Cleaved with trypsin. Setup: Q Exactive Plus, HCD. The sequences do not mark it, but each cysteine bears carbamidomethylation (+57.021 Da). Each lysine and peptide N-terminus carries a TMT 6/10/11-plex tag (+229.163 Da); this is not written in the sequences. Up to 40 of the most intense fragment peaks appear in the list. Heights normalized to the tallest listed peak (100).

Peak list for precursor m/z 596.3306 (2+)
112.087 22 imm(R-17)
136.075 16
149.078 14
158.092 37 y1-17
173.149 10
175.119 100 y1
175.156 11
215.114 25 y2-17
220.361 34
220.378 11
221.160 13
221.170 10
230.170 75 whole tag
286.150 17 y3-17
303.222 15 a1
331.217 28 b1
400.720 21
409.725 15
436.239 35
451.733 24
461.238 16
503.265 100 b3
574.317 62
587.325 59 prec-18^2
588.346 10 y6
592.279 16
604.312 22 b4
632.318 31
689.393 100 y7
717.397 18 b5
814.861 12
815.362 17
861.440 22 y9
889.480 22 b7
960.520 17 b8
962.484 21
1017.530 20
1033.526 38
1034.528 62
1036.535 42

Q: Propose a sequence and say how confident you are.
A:
1) TGDTLTAAGR | 0.99

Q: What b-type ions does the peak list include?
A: b1, b3, b4, b5, b7 and b8.

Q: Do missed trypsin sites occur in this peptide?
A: No site was missed.

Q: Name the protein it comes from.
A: Elongation factor G (fusA, A0A6P1ZMF2), residues 387 to 396.

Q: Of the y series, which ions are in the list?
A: y1, y6, y7 and y9.